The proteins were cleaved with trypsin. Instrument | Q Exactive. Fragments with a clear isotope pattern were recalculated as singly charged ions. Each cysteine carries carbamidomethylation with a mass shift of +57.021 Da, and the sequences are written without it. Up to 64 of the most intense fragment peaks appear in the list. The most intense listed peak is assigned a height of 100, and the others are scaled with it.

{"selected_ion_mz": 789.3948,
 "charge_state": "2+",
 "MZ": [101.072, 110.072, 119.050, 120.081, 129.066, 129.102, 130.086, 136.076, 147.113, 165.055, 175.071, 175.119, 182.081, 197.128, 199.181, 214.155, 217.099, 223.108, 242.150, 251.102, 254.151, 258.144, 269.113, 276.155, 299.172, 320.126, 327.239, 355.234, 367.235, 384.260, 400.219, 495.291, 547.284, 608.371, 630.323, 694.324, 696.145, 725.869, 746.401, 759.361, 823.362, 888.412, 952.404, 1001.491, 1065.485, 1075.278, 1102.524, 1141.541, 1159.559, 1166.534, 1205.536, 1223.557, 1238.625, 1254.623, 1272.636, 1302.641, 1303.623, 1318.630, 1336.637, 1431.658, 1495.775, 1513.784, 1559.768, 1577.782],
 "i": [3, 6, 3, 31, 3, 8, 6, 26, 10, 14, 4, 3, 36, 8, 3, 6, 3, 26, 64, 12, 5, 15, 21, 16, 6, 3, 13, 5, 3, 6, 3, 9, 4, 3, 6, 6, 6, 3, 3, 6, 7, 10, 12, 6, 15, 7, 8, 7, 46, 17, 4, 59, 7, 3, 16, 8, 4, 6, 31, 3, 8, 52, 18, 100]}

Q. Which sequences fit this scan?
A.
#1 AGLLGTLEEM[Oxidation]RDEK | very strong

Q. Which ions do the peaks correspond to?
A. 147.113 y1 +K, 276.155 y2 +E, 547.284 y4 +RD, 694.324 y5 +M[Oxidation], 823.362 y6 +E, 952.404 y7 +E, 1065.485 y8 +L, 1166.534 y9 +T, 1223.557 y10 +G, 1336.637 y11 +L, 129.066 b2 +AG, 242.150 b3 +L, 355.234 b4 +L, 1302.641 b12, 129.102 y1-H2O, 130.086 y1-NH3, 258.144 y2-H2O, 630.323 y5-CH4SO, 759.361 y6-CH4SO, 1001.491 y8-CH4SO, 1159.559 y10-CH4SO, 1205.536 y10-H2O, 1272.636 y11-CH4SO, 1318.630 y11-H2O, 495.291 b6-H2O, 608.371 b7-H2O, 101.072 a2, 214.155 a3, 327.239 a4, 1577.782 prec

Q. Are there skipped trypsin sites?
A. 1 missed: after R11.

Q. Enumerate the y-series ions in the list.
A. y1, y2, y4, y5, y6, y7, y8, y9, y10 and y11.

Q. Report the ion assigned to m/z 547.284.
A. m/z: 547.284 | Ion: y4 | Description: the last 4 residues (RDEK), charge 1+

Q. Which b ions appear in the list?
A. b2, b3, b4 and b12.